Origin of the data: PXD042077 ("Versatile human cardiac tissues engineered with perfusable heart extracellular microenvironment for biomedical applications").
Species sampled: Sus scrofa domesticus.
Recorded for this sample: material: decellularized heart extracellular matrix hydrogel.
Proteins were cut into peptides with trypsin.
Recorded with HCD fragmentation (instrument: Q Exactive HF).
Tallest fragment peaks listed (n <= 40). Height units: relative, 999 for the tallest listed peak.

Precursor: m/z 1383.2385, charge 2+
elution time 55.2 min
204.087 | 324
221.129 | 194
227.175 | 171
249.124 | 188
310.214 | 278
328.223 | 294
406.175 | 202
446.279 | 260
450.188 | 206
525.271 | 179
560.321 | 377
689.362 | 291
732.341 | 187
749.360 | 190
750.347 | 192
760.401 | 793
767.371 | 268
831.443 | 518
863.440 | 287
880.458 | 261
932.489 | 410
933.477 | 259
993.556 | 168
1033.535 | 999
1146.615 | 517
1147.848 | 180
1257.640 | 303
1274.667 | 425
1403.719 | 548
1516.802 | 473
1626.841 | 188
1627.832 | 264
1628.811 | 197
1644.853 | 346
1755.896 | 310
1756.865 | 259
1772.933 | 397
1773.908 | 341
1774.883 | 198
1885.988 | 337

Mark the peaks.
y3+ +WLK at 446.279, y4+ +N at 560.321, y5+ +E at 689.362, y6+ +A at 760.401, y7+ +A at 831.443, y8+ +T at 932.489, y9+ +T at 1033.535, y10+ +I at 1146.615, y11+ +Q at 1274.667, y12+ +E at 1403.719, y13+ +L at 1516.802, y14+ +Q at 1644.853, y15+ +Q at 1772.933, y16+ +L at 1885.988, b2+ +II at 227.175, b3+ +T at 328.223, b7+ at 880.458, b8+ +L at 993.556, y11-NH3+ at 1257.640, y14-H2O+ at 1626.841, y14-NH3+ at 1627.832, y15-NH3+ at 1755.896, b3-H2O+ at 310.214, b7-NH3+ at 863.440, internal TF-CO at 221.129, internal TF at 249.124, internal YNQ at 406.175, internal ITFY at 525.271

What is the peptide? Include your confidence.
{"IITFYNQLQQLEQITTAAENWLK": 0.99}